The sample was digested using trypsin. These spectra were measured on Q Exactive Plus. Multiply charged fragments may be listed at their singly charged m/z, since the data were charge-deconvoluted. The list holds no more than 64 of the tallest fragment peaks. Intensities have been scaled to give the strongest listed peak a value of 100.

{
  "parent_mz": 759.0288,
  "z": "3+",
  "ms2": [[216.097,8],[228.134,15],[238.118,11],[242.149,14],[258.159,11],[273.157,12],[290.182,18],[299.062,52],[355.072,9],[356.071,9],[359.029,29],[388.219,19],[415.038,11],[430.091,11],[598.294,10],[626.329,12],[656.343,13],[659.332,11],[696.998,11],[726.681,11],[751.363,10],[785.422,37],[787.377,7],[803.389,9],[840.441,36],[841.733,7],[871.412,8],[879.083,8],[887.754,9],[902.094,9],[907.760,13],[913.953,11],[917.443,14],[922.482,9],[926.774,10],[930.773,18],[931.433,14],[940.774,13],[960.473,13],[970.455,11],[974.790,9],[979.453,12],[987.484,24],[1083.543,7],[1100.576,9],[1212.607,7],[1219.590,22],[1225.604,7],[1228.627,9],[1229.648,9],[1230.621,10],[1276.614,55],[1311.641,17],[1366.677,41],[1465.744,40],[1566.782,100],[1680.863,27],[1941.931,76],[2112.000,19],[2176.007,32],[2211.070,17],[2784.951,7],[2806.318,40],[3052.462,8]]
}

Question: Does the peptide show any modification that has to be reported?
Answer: Yes, it is modified: oxidation on M3 and oxidation on M5.

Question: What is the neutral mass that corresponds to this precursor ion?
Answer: Using (m/z − 1.00728) × 3, the mass is 2274.065 Da.

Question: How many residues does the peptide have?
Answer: Number of residues: 21.

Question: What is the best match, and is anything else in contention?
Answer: VSM[+15.9949]DM[+15.9949]LTVDLTDHPQAGLGSR - 99%

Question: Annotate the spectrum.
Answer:
ion	m/z
y8	785.42
y9	922.48
y12++	626.33
y13	1366.68
y14	1465.74
y15	1566.78
y16++	840.44
y17++	913.95
y18	1941.93
y19+++	697.00
y20	2176.01
y20-CH4SO	2112.00
b18-NH3++	970.46
int. GLG	228.13
int. AGL	242.15